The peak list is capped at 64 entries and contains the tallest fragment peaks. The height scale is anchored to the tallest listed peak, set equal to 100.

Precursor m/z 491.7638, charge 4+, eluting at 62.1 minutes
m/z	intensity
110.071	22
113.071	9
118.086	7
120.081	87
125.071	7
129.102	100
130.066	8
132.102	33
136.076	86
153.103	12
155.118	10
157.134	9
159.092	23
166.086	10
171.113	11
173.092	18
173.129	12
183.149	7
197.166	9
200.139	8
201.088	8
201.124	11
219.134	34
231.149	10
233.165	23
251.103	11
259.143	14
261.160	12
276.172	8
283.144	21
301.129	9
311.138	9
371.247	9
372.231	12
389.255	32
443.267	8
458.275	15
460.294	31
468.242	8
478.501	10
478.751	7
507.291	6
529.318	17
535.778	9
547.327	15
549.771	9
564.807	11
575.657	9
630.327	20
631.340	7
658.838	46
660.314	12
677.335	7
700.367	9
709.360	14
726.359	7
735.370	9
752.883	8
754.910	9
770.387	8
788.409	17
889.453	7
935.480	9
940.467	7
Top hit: KFIASTGMDRSLKFYSL
How sure: 0.99
Mods: none
Monoisotopic mass: 1963.0237 Da
Mass error: +1.2 ppm
Source protein: Pre-mRNA-processing factor 19 (PRPF19, Q9UMS4)
Location: 488-504
Order not fixed by the main ion series: K1-F2, R10-Y15
Fragment ions: imm(F) 120.081; y1 132.102; imm(Y) 136.076; y2-H2O 201.124; y2 219.134; int. FI-CO 233.165; int. YS 251.103; b2-NH3 259.143; int. FI 261.160; b2 276.172; int. FY-CO 283.144; int. FY 311.138; b3-H2O 371.247; b3-NH3 372.231; b3 389.255; b4-NH3 443.267; b4 460.294; y8^2 507.291; b5-H2O 529.318; b5 547.327; y9^2 564.807; y10^2 630.327; b6-NH3 631.340; y11^2 658.838; y12-H2O^2 700.367; y12^2 709.360; y13^2 752.883; y14^2 788.409

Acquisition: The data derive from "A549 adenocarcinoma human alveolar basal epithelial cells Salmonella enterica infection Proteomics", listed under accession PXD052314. Organisms in this study: Escherichia coli and Homo sapiens. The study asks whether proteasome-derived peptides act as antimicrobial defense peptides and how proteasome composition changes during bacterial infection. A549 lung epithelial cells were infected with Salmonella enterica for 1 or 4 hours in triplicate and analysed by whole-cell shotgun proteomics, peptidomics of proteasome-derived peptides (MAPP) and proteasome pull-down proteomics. Experimental condition: strain: A549; material: cells. No digest: the peptides were measured without adding a protease. Measured on Orbitrap Exploris 480 (HCD).